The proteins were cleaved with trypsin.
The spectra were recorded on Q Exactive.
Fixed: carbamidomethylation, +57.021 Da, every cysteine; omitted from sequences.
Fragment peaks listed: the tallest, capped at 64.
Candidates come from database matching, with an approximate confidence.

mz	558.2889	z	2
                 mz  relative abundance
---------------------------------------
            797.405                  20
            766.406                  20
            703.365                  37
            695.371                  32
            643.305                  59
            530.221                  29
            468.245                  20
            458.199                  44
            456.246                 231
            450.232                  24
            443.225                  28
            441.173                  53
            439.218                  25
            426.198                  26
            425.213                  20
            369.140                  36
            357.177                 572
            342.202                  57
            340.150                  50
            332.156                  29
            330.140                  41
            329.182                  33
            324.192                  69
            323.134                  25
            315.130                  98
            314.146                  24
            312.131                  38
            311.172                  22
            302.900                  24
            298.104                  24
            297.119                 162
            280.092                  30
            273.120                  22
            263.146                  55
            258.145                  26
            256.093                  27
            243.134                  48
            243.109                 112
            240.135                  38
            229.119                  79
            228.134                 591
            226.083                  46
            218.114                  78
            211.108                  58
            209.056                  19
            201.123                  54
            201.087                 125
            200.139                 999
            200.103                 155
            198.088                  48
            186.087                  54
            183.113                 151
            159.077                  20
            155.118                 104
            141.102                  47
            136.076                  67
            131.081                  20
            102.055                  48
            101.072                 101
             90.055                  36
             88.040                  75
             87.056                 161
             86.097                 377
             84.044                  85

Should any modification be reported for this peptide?
No.

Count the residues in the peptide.
Number of residues: 11.

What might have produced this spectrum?
NIEVLGSANQA
Match confidence: confident

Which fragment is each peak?
y1 +A = 90.06, y2 +Q = 218.11, y3 +N = 332.16, b2 +NI = 228.13, b3 +E = 357.18, b4 +V = 456.25, y2-H2O = 200.10, y2-NH3 = 201.09, y3-H2O = 314.15, y3-NH3 = 315.13, y6-NH3 = 530.22, y7-NH3 = 643.31, b2-NH3 = 211.11, b3-NH3 = 340.15, b4-NH3 = 439.22, b7-H2O = 695.37, b8-H2O = 766.41, a1 = 87.06, a2 = 200.14, a3 = 329.18, SA-CO internal = 131.08, SA internal = 159.08, AN internal = 186.09, EV-CO internal = 201.12, EV internal = 229.12, LGS-H2O internal = 240.14, NQ internal = 243.11, IE internal = 243.13, LGS internal = 258.15, SAN internal = 273.12, IEV-H2O internal = 324.19, GSAN internal = 330.14, IEV internal = 342.20, Imm-E-H2O = 84.04, Imm-L/I = 86.10, Imm-Q = 101.07, Imm-E = 102.06